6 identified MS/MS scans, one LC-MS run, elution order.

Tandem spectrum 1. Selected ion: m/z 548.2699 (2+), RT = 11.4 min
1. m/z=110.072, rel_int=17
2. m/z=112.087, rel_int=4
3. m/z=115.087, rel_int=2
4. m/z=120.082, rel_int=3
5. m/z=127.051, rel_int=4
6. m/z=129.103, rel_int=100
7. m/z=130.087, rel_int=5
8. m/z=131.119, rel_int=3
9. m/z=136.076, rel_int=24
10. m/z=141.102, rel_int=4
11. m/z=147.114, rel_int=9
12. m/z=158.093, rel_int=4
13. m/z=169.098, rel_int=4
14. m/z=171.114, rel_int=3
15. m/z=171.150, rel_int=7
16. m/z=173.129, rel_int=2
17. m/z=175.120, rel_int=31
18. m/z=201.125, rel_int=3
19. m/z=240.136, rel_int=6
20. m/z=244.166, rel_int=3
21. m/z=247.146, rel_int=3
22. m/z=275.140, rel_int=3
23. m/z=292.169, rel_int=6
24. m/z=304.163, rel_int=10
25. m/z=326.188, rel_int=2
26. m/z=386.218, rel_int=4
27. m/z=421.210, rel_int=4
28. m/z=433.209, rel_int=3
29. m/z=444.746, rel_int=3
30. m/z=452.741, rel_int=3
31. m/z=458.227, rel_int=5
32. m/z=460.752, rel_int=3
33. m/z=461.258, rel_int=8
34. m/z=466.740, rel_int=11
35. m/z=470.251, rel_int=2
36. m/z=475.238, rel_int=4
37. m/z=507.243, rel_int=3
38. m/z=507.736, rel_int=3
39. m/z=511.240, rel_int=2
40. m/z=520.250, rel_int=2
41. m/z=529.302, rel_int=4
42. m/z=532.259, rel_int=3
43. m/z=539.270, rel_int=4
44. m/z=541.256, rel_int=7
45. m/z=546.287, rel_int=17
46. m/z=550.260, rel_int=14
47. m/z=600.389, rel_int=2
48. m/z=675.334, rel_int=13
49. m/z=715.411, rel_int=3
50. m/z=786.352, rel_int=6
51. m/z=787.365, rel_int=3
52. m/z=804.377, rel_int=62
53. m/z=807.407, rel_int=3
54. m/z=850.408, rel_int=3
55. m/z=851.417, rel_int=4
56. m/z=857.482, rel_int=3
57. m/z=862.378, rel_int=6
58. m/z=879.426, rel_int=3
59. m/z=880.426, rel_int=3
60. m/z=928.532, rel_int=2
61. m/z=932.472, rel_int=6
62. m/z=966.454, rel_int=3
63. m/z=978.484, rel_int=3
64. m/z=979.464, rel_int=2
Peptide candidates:
- YKEELEER: 99%
Molecular formula: C47H74N12O18 | Explained intensity: 41% | Bond coverage: 7 of 7 | Neutral mass: 1094.525 Da | Residues the ladder does not order: none
Interpreted peaks:
- 112.087: imm. R-NH3
- 136.076: imm. Y
- 158.093: y1-NH3+
- 175.120: y1+
- 275.140: b2-NH3+
- 292.169: b2+
- 304.163: y2+
- 421.210: b3+
- 433.209: y3+
- 458.227: y7-NH3++
- 466.740: y7++
- 539.270: precursor-H2O++
- 546.287: y4+
- 675.334: y5+
- 804.377: y6+
- 932.472: y7+

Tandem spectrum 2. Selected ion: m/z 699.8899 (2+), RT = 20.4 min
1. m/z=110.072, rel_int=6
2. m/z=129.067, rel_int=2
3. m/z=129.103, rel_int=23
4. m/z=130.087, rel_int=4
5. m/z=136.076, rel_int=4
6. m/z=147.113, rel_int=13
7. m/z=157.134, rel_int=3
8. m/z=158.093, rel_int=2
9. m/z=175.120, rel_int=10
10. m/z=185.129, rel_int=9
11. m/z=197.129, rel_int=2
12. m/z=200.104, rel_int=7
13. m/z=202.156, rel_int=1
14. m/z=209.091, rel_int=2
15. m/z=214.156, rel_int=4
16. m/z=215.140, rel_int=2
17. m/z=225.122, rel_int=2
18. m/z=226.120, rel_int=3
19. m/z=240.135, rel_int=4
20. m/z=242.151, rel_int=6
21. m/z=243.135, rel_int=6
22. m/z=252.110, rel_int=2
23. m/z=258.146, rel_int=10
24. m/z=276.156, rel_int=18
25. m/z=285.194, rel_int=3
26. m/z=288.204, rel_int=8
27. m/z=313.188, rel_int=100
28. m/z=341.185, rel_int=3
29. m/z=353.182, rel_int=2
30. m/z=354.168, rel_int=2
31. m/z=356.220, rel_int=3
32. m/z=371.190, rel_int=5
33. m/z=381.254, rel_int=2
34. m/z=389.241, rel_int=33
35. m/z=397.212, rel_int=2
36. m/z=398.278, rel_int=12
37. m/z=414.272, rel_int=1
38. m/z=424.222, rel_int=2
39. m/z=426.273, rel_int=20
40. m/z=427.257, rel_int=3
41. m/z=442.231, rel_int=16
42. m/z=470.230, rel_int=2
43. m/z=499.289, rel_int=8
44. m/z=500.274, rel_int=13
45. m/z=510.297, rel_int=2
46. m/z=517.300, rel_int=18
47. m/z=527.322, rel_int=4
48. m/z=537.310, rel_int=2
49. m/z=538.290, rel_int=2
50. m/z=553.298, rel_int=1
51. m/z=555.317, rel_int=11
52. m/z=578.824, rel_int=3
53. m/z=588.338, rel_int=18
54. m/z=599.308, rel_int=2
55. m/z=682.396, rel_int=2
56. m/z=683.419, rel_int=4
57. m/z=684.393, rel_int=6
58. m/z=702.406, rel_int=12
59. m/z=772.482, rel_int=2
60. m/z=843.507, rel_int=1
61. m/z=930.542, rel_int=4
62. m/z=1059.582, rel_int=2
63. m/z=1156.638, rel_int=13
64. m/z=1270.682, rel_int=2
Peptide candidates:
- KNPESATNGIVLR: 90%
Molecular formula: C59H103N19O20 | Explained intensity: 10% | Bond coverage: 7 of 12 | Neutral mass: 1397.765 Da | Residues the ladder does not order: A6-V11
Interpreted peaks:
- 158.093: y1-NH3+
- 175.120: y1+
- 226.120: b2-NH3+
- 288.204: y2+
- 578.824: y11++
- 843.507: y8+
- 930.542: y9+
- 1059.582: y10+
- 1156.638: y11+
- 1270.682: y12+

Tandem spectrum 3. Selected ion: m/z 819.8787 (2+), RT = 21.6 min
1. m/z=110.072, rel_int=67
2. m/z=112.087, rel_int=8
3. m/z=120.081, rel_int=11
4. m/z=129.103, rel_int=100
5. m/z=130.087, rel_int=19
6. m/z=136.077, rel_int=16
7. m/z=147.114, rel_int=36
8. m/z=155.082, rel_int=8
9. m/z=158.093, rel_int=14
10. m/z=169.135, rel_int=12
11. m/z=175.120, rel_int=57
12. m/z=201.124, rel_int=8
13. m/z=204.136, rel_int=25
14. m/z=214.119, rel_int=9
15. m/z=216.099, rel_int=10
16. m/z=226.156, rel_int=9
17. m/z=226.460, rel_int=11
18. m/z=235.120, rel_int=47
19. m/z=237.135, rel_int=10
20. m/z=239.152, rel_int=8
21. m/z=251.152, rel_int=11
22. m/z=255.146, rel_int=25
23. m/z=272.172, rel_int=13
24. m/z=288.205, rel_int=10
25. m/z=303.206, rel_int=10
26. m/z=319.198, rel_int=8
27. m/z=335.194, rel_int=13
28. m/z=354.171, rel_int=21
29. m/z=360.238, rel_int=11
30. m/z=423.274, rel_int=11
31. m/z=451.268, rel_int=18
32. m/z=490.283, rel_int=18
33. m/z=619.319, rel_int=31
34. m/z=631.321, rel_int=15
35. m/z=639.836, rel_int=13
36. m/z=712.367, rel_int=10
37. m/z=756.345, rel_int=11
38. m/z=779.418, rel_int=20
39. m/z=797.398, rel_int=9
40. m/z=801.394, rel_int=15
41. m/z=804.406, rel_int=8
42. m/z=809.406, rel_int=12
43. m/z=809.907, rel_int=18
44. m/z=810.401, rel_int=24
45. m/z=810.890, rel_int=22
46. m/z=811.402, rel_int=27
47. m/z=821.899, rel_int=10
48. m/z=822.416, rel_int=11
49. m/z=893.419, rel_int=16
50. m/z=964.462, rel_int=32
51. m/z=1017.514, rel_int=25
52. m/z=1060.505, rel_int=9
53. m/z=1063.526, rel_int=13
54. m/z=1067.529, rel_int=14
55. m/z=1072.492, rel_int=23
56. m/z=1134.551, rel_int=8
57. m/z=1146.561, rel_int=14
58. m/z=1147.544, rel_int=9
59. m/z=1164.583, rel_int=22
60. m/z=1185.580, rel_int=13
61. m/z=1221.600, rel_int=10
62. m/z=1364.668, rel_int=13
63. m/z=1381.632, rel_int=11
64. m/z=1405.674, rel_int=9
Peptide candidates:
- QSDSSAVAGDDSSLTAK: 90%
Molecular formula: C64H107N19O31 | Explained intensity: 23% | Bond coverage: 8 of 16 | Neutral mass: 1637.743 Da | Residues the ladder does not order: Q1-S2, D3-S4, G9-L14, T15-A16
Interpreted peaks:
- 129.103: y1-H2O+
- 130.087: y1-NH3+
- 147.114: y1+
- 201.124: y2-NH3+
- 216.099: b2+
- 319.198: y3+
- 893.419: y9+
- 964.462: y10+
- 1063.526: y11+
- 1134.551: y12+
- 1221.600: y13+
Looks chimeric with: VNSGPPPPRDEFAPR (2+), giving y1+ 175.120, b2+ 214.119, y2+ 272.172, y5+ 619.319, b10+ 1017.514, b11+ 1146.561, b13+ 1364.668

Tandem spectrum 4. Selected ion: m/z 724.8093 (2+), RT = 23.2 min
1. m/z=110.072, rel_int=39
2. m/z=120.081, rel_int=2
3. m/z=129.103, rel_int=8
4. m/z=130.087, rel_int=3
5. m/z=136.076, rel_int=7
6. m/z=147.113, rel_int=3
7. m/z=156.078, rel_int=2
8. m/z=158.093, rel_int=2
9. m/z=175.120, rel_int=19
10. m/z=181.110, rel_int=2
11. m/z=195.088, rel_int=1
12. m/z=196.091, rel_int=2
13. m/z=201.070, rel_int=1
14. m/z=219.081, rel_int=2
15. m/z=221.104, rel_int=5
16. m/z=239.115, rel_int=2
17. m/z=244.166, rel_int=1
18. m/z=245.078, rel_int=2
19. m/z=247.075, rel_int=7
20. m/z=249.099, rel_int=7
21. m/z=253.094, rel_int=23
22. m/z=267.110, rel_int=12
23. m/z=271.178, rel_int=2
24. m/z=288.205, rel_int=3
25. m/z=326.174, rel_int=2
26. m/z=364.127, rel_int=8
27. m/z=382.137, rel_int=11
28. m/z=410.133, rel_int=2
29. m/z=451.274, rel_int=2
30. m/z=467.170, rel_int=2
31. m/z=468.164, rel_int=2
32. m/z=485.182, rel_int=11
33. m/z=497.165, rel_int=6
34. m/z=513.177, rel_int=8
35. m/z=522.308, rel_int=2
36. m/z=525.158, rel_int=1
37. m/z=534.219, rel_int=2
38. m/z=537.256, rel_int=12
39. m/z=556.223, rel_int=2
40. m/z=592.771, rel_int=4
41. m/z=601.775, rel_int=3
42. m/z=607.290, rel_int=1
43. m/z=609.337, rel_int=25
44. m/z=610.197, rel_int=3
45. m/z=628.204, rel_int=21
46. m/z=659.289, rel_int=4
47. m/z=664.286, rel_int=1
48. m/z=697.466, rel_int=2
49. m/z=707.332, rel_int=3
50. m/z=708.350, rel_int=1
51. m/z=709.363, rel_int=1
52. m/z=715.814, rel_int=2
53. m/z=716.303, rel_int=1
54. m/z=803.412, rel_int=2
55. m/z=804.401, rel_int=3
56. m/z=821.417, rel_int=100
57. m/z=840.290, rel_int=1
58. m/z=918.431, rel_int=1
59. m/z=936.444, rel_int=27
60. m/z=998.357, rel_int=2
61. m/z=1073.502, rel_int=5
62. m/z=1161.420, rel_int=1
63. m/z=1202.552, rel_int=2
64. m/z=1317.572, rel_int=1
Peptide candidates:
- MDEHDPDSAYLR: 99%
Molecular formula: C60H89N17O23S | Explained intensity: 89% | Bond coverage: 10 of 11 | Neutral mass: 1447.604 Da | Residues the ladder does not order: P6-D7
Interpreted peaks:
- 110.072: imm. H
- 136.076: imm. Y
- 158.093: y1-NH3+
- 175.120: y1+
- 219.081: a2+
- 239.115: int EH-CO
- 245.078: int DE
- 247.075: b2+
- 249.099: int EH-H2O
- 253.094: int HD
- 267.110: int EH
- 271.178: y2-NH3+
- 288.205: y2+
- 364.127: int DEH-H2O
- 382.137: int DEH
- 485.182: a4+
- 497.165: int DEHD
- 513.177: b4+
- 522.308: y4+
- 534.219: int PDSAY
- 537.256: y9++
- 592.771: y10-H2O++
- 601.775: y10++
- 609.337: y5+
- 610.197: b5-H2O+
- 628.204: b5+
- 659.289: y11++
- 707.332: y6-NH3+
- 715.814: precursor-H2O++
- 716.303: precursor-NH3++
- 803.412: y7-H2O+
- 804.401: y7-NH3+
- 821.417: y7+
- 840.290: b7+
- 918.431: y8-H2O+
- 936.444: y8+
- 998.357: b9+
- 1073.502: y9+
- 1161.420: b10+
- 1202.552: y10+
- 1317.572: y11+

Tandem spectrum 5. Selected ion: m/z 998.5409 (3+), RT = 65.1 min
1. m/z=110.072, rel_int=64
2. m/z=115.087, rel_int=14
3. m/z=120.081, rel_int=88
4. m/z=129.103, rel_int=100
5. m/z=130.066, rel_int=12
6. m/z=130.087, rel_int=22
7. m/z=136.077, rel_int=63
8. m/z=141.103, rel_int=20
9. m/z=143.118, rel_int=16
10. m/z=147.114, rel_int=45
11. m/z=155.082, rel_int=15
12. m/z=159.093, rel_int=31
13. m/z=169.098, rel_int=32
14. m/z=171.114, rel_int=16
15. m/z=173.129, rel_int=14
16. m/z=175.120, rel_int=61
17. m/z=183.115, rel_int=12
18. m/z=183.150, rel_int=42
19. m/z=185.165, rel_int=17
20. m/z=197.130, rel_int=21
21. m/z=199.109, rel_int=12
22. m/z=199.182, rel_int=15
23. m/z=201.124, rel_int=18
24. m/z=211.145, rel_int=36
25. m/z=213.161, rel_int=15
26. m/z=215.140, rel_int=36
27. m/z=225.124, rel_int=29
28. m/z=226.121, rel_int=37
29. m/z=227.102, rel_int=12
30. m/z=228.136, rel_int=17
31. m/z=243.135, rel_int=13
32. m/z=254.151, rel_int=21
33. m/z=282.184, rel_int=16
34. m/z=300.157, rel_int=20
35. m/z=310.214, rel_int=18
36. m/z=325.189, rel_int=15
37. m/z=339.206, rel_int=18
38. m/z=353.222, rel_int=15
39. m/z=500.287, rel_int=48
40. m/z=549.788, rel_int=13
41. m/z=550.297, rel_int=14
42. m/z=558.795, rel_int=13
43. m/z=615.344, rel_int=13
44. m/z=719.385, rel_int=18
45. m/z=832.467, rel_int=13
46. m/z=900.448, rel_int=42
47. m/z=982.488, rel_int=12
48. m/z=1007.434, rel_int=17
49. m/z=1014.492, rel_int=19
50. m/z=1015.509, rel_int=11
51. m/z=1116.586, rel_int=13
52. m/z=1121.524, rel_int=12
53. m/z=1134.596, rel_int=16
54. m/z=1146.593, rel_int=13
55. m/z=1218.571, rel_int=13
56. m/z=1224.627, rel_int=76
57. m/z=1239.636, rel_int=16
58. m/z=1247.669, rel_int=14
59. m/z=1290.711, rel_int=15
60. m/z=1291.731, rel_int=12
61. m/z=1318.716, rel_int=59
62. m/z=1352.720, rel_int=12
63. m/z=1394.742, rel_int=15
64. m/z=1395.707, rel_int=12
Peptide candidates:
- RGSVGYVLNSTLAPALGLPLNPQAAAEGEK: 90%
Molecular formula: C132H217N37O42 | Explained intensity: 39% | Bond coverage: 10 of 29 | Neutral mass: 2992.601 Da | Residues the ladder does not order: R1-V7, N9-T11, P14-L16, G17-L18, P19-L20, P22-E29
Interpreted peaks:
- 129.103: y1-H2O+
- 130.066: y2-NH3++
- 130.087: y1-NH3+
- 136.077: imm. Y
- 147.114: y1+
- 282.184: int LAP
- 325.189: int PLN
- 339.206: int PALG
- 353.222: int LAPA
- 550.297: int PLNPQ
- 558.795: b11-H2O++
- 615.344: b12-H2O++
- 719.385: b7+
- 832.467: b8+
- 900.448: y9+
- 1014.492: y10+
- 1116.586: b11-H2O+
- 1134.596: b11+
- 1224.627: y12+
- 1247.669: b12+
- 1318.716: b13+
- 1394.742: y14+

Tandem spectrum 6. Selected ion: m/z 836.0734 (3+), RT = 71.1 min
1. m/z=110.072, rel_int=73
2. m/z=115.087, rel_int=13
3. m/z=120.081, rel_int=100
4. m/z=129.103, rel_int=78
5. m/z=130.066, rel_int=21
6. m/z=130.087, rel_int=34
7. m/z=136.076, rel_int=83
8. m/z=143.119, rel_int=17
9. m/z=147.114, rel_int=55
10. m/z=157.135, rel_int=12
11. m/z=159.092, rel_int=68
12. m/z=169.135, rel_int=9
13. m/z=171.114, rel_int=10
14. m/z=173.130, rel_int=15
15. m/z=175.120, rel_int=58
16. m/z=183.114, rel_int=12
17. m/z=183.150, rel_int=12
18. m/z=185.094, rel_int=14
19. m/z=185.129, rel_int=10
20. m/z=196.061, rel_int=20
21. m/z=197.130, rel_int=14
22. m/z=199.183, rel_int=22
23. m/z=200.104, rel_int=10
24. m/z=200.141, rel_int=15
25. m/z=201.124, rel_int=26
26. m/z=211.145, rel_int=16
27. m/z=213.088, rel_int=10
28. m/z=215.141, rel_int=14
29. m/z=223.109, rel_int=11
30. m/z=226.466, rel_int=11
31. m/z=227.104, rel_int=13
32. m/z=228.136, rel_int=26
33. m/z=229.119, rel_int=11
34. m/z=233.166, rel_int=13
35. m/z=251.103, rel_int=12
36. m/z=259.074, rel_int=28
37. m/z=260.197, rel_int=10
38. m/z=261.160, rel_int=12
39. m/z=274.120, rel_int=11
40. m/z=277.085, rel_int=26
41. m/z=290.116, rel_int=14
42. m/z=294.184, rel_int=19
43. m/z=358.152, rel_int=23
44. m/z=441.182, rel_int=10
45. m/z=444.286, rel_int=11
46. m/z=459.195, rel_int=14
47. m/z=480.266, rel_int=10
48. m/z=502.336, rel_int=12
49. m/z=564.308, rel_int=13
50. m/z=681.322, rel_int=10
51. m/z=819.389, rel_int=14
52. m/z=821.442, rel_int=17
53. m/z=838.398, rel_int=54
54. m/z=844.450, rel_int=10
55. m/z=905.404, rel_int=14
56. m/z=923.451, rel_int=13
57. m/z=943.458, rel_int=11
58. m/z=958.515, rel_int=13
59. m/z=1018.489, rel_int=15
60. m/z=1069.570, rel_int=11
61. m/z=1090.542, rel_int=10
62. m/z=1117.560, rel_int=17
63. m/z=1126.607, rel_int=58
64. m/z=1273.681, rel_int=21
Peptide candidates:
- EM[Oxidation]ISWVEENVFPAHGFDITLR: 90%
Molecular formula: C114H168N28O34S | Explained intensity: 33% | Bond coverage: 6 of 20 | Neutral mass: 2505.198 Da | Residues the ladder does not order: E1-M2, I3-V10, P12-A13, H14-D17, I18-L20
Interpreted peaks:
- 110.072: imm. H
- 120.081: imm. F
- 159.092: imm. W
- 175.120: y1+
- 213.088: b2-CH4SO+
- 259.074: b2-H2O+
- 277.085: b2+
- 459.195: b4-H2O+
- 502.336: y4+
- 958.515: y8+
- 1126.607: y10+
- 1273.681: y11+

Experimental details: The peptides result from digestion with trypsin. Fragmented by HCD.